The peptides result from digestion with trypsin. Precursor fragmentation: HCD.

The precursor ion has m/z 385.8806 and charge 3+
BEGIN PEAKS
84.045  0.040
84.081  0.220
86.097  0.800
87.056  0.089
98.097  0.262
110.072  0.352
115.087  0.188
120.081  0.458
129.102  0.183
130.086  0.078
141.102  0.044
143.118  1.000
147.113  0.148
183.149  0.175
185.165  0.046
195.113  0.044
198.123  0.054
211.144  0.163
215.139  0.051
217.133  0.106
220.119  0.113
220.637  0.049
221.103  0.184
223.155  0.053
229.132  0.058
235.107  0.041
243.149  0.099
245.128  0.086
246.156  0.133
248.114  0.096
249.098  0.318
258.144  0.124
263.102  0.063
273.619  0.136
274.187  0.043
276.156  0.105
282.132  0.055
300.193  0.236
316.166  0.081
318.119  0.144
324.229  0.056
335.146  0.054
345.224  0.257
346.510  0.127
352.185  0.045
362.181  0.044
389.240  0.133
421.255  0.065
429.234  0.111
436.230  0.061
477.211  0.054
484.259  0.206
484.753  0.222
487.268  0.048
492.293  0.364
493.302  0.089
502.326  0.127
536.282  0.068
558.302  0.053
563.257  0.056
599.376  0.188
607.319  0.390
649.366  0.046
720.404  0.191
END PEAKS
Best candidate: [+57.0215]-LQHIDFVRA (0.65)
Neutral mass: 1154.620 Da
Labelled peaks: Imm-Q-17 (84.05), Imm-L/I (86.10), Imm-H (110.07), Imm-F (120.08), a(1) (143.12), y(2)-17 (229.13), internal DF-28 (235.11), y(2) (246.16), internal DF (263.10), y(3) (345.22), y(7)(2+) (429.23), b(3) (436.23), y(8)-18(2+) (484.26), y(8)-17(2+) (484.75), y(4) (492.29), y(5) (607.32), y(6) (720.40)